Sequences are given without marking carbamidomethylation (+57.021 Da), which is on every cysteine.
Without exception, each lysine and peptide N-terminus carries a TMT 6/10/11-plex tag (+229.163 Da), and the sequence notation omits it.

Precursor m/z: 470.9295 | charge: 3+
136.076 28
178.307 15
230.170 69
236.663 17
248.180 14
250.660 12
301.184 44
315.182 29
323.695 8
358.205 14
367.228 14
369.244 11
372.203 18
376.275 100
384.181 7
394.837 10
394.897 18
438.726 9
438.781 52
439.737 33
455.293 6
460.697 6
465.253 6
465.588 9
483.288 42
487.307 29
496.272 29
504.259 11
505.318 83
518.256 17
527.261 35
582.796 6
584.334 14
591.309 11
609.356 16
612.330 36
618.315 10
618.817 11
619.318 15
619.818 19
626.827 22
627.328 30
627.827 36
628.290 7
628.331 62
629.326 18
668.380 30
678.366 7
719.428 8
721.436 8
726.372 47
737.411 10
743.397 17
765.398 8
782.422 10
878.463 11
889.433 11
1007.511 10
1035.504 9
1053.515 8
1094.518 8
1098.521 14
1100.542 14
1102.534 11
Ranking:
- RNENYEK (99%)
Calculated monoisotopic mass: 1409.7669 Da; Mass error: -0.1 ppm; Matched intensity: 46%; Bond coverage: 5 of 6; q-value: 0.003; From protein: Fatty acid-binding protein, intestinal (Fabp2, P55050); Position in protein: 11-17; Protein's organism: Mus musculus; Termini: one end was not made by the enzyme
Peak identities: [(136.076, "immonium Y"), (230.170, "tag ion"), (250.660, "b2++"), (315.182, "b3++"), (372.203, "b4++"), (376.275, "y1+"), (465.253, "precursor-NH3+++"), (465.588, "precursor-NH3+++ iso1"), (483.288, "b2-NH3+"), (487.307, "y2-H2O+"), (505.318, "y2+"), (518.256, "b6++"), (612.330, "b3-NH3+"), (668.380, "y3+"), (726.372, "b4-NH3+"), (743.397, "b4+"), (765.398, "y4-NH3+"), (782.422, "y4+"), (889.433, "b5-NH3+"), (1007.511, "a6+"), (1035.504, "b6+")]

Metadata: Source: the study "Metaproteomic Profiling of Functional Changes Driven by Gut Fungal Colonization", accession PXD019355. Organism: Mus musculus. Sample details: material: jejunal tissue. The proteins underwent trypsin digestion. Which instrument and fragmentation? Orbitrap Fusion Lumos and HCD.